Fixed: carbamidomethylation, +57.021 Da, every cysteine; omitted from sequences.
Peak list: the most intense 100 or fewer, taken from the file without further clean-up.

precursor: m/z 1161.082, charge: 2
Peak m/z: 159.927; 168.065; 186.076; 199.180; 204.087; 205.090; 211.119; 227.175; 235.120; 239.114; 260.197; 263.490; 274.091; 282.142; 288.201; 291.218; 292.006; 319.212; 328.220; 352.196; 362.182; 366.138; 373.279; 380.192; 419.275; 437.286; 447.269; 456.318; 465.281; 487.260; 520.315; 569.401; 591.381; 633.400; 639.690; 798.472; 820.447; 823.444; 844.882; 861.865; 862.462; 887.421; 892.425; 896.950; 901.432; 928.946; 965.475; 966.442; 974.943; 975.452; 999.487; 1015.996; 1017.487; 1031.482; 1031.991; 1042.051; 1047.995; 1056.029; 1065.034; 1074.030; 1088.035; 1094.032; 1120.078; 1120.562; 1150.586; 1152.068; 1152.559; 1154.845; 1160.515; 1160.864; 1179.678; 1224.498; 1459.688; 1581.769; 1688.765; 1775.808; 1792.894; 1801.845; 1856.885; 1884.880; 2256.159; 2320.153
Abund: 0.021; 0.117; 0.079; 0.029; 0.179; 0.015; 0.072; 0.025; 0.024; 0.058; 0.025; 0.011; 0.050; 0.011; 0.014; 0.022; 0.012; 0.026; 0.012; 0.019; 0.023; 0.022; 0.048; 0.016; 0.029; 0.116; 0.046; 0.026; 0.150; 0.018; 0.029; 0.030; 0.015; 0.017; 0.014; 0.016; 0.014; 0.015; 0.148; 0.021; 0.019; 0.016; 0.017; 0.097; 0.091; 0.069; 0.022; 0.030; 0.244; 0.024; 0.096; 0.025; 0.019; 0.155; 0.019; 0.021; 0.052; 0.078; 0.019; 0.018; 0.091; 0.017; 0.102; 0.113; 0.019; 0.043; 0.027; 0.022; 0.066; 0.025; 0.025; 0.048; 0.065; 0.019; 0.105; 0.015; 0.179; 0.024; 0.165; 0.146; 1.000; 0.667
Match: IITHPNFNGNTLDNDIM(ox)LIK with a sodium ion in place of a proton (+21.982 Da); the site is not settled
Confidence: 0.90
Organism: Sus scrofa
Matched peaks:
mz,ion
260.20,y2 +IK
373.28,y3 +L
520.32,y4 +M(ox)
633.40,y5 +I
862.46,y7 +ND
999.49,y8 +D(na)
1856.89,y16
928.95,y16++
1048.00,y18++ +TH
227.18,b2 +II
328.22,b3 +T
465.28,b4 +H
823.44,b7 +PNF
1459.69,b13
1688.77,b15 +ND
844.88,b15++
1801.85,b16 +I
901.43,b16++
974.94,b17++ +M(ox)
1031.48,b18++ +L
1088.04,b19++ +I
456.32,y4-CH4SO
569.40,y5-CH4SO
798.47,y7-CH4SO
896.95,y16-CH4SO++
1016.00,y18-CH4SO++
447.27,b4-H2O
892.43,b16-H2O++
1884.88,b17-CH4SO
966.44,b17-NH3++
199.18,a2
437.29,a4
1152.07,precursor-H2O++
352.20,internal ITH
975.45,b17++ isotope
1031.99,b18++ isotope

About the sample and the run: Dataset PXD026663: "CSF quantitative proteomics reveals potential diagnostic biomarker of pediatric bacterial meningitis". Origin (species): Homo sapiens. Digestion of the proteins employed trypsin. The mass spectrometer used for acquisition was Q Exactive. Charge deconvolution was applied to those fragments whose charge was readable.